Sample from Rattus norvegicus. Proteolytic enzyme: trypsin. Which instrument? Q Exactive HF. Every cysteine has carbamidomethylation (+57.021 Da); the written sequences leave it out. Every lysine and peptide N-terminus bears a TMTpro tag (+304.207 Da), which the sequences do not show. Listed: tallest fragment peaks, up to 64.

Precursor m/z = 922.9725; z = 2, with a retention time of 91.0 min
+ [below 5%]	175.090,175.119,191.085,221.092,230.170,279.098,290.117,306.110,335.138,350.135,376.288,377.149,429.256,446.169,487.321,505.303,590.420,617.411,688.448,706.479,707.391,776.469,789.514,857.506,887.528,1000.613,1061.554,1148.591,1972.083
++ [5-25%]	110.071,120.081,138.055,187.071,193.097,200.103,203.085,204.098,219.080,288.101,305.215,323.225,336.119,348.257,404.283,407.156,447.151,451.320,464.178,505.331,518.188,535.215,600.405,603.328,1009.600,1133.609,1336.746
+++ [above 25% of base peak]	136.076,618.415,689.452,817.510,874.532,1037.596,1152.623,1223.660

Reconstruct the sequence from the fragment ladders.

Precursor m/z 922.9725 at 2+ works out to 1843.930 Da neutral mass.

In the b series, reading runs from the N-terminus and begins at a proton (1.007):
b1 404.283: +403.276 = V with the terminal +304.21
b2 505.331: +101.048 = T
b3 618.415: +113.084 = L/I
b4 689.452: +71.037 = A
b5 817.510: +128.058 = Q
b6 874.532: +57.022 = G
b7 1037.596: +163.064 = Y
b8 1152.623: +115.027 = D
b9 1223.660: +71.037 = A
b10 1336.746: +113.086 = L/I
How far from the last b ion to MH+ minus water? 490.18 = an unassigned stretch

Sequence with mass gaps: VTLAQGYDAL{490.18}. L is written for L/I.

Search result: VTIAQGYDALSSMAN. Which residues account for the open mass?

490.18 = SSMAN (calculated 490.185)
The peptide's calculated mass is 1843.931 Da.

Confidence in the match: very high
Assignments: y2 +AN 204.098 | y3 +M 335.138 | b1 +V 404.283 | b2 +T 505.331 | b3 +I 618.415 | b4 +A 689.452 | b5 +Q 817.510 | b6 +G 874.532 | b7 +Y 1037.596 | b8 +D 1152.623 | b9 +A 1223.660 | b10 +L 1336.746 | y2-NH3 187.071 | b2-H2O 487.321 | b3-H2O 600.405 | b6-NH3 857.506 | a1 376.288 | a3 590.420 | a5 789.514 | a7 1009.600 | int(MA-CO) 175.090 | int(SM-CO) 191.085 | int(GY-CO) 193.097 | int(AQ) 200.103 | int(MA) 203.085 | int(SM) 219.080 | int(GY) 221.092 | int(YD) 279.098 | int(SSM-H2O) 288.101 | int(SMA) 290.117 | int(SSM) 306.110 | int(GYD) 336.119 | int(YDA) 350.135 | int(SSMA) 377.149 | int(GYDA) 407.156 | int(QGYD) 464.178 | immonium Y 136.076 | tag ion 305.215